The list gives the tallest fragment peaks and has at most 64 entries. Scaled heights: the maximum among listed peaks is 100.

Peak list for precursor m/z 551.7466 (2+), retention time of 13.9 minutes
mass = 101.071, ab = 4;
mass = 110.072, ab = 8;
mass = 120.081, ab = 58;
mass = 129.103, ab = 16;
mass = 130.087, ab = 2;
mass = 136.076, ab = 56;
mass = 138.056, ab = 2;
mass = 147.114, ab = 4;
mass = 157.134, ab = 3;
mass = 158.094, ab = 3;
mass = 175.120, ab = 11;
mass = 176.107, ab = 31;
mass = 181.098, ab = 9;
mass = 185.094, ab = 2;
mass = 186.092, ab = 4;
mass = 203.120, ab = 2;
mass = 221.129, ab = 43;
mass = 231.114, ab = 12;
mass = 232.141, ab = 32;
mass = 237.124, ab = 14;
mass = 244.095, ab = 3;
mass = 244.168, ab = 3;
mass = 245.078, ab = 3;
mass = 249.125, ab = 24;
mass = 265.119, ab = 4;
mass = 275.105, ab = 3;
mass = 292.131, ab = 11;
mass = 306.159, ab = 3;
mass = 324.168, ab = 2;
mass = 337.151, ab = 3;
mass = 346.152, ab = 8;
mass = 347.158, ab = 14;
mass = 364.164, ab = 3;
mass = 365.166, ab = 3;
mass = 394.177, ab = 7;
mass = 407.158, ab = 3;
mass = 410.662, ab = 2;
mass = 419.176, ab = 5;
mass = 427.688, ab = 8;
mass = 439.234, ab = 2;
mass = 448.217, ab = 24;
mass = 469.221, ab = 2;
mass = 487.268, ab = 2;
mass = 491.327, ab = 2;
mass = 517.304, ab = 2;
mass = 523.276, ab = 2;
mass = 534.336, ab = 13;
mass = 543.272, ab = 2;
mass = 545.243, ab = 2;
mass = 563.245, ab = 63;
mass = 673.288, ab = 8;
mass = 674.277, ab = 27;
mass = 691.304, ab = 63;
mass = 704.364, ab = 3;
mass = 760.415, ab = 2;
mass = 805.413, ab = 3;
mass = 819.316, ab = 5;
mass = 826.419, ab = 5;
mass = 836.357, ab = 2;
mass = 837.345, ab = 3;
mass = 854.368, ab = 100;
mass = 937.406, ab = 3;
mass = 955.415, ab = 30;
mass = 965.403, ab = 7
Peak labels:
Q immonium	101.071
F immonium	120.081
Y immonium	136.076
y(1)-NH3	158.094
y(1)	175.120
a(2)	221.129
b(2)-H2O	231.114
y(2)	232.141
internal-TY-CO	237.124
internal-QD	244.095
b(2)	249.125
internal-TY	265.119
internal-YQ	292.131
y(6)-H2O++	337.151
y(6)++	346.152
b(3)-H2O	394.177
internal-YQD	407.158
y(7)-NH3++	419.176
y(7)++	427.688
y(4)	448.217
y(5)	563.245
y(6)-H2O	673.288
y(6)-NH3	674.277
y(6)	691.304
y(7)-H2O	836.357
y(7)-NH3	837.345
y(7)	854.368
y(8)-H2O	937.406
y(8)	955.415
Candidate: FTYQDTDGR, probability 99%
Monoisotopic mass: 1101.4727 Da | Backbone bonds with an ion: 7 of 8 | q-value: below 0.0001 | From protein: Uncharacterized protein (DVU_2019, Q72AH6) | Protein positions: 463-471 | Taxon: Nitratidesulfovibrio vulgaris

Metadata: The study covers Nitratidesulfovibrio vulgaris str. Hildenborough and Methanococcus maripaludis S2. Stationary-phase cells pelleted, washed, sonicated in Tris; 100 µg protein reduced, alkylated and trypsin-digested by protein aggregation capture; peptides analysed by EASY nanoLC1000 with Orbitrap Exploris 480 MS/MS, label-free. The sample: material: whole cells; medium: CCMA medium, anaerobic, 37 °C; time: stationary phase. Cleavage enzyme: trypsin. Recorded with HCD fragmentation (instrument: Orbitrap Exploris 480).